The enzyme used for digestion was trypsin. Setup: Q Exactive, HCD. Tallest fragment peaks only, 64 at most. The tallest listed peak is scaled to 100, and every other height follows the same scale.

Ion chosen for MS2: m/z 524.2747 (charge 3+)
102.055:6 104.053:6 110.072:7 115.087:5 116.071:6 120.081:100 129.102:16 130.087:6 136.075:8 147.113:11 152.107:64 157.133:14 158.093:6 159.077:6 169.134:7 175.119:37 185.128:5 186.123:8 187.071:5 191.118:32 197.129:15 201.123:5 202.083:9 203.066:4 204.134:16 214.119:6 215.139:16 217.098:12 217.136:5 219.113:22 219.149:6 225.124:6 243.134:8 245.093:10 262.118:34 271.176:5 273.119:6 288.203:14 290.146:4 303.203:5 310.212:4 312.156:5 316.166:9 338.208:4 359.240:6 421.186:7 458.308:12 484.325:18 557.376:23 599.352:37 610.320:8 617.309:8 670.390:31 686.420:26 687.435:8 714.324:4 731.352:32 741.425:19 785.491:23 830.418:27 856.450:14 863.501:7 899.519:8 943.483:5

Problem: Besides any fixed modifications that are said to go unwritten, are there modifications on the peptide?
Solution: Yes. The peptide carries the following: crotonylation on K12.

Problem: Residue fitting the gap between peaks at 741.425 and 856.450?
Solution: The difference is 115.025, which corresponds to aspartate (D), residue mass 115.027.

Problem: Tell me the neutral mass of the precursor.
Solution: Evaluating 3 × (m/z − 1.00728) gives 1569.802 Da.

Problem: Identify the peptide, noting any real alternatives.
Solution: ELISNASDAADK[Crotonyl]LR
Estimated probability: 0.99

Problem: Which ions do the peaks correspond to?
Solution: a1 at 102.055, y1-NH3 at 158.093, y1 at 175.119, a2 at 215.139, b2-H2O at 225.124, b2 at 243.134, y2-NH3 at 271.176, internal SNA at 273.119, y2 at 288.203, b3-H2O at 338.208, y3 at 484.325, y4 at 599.352, b6-H2O at 610.320, y5 at 670.390, y6 at 741.425, y7 at 856.450, y8 at 943.483
Probably mixed in: FNVEVVAIR [z=2] - b2 at 262.118, y3 at 359.240, y4 at 458.308, y5 at 557.376, y6 at 686.420, y7 at 785.491